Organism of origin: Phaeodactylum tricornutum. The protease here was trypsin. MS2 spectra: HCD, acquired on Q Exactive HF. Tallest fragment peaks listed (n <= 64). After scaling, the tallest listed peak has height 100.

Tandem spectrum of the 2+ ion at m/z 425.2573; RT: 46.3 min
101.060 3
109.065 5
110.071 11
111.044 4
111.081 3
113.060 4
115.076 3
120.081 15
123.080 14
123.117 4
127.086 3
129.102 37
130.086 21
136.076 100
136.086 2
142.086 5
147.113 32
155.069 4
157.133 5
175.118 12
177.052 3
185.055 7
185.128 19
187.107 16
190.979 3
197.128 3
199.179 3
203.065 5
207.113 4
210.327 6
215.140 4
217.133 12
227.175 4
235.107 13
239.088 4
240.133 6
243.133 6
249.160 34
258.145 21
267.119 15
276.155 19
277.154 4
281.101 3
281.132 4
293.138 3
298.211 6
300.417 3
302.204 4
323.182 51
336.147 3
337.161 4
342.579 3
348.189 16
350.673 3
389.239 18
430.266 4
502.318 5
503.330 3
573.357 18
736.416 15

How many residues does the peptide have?
Number of residues: 7.

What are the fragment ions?
147.113 → y(1) +K
276.155 → y(2) +E
389.239 → y(3) +L
502.318 → y(4) +L
573.357 → y(5) +A
736.416 → y(6) +Y
277.154 → b(2) +LY
348.189 → b(3) +A
129.102 → y(1)-H2O
130.086 → y(1)-NH3
258.145 → y(2)-H2O
249.160 → a(2)
157.133 → int AL-CO
185.128 → int AL
199.179 → int LL-CO
207.113 → int YA-CO
215.140 → int LE-CO
227.175 → int LL
235.107 → int YA
243.133 → int LE
298.211 → int ALL
136.076 → imm Y

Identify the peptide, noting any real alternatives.
LYALLEK
Confidence in the match: firm

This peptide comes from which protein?
MPN domain-containing protein (PTTT1_LOCUS51676, A0A8J9TEL0), residues 199 to 205.